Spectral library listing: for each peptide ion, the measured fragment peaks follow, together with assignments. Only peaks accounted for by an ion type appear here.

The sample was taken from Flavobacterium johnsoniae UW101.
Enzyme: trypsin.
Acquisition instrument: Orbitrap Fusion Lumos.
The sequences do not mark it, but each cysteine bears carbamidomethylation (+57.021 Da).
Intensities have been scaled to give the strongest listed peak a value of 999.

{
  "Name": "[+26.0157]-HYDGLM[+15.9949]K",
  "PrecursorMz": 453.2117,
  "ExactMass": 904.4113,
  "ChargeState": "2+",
  "peaks": [[110.071, 124, "imm H"], [129.102, 999, "y1-H2O"], [130.086, 282, "y1-NH3"], [136.075, 352, "imm Y"], [136.086, 585, "a1"], [147.112, 391, "y1"], [164.081, 413, "b1"], [230.149, 246, "y2-CH4SO"], [276.137, 50, "y2-H2O"], [294.147, 175, "y2"], [299.150, 124, "a2"], [327.145, 453, "b2"], [336.119, 61, "int YDG"], [400.256, 113, "y4-CH4SO"], [421.213, 472, "parent-CH4SO++"], [442.171, 228, "b3"], [464.252, 101, "y4"], [499.193, 630, "b4"], [515.279, 107, "y5-CH4SO"], [584.282, 501, "a5"], [612.276, 646, "b5"], [678.343, 203, "y6-CH4SO"], [695.313, 171, "b6-CH4SO"], [759.312, 60, "b6"]]
}
Match probability: 90%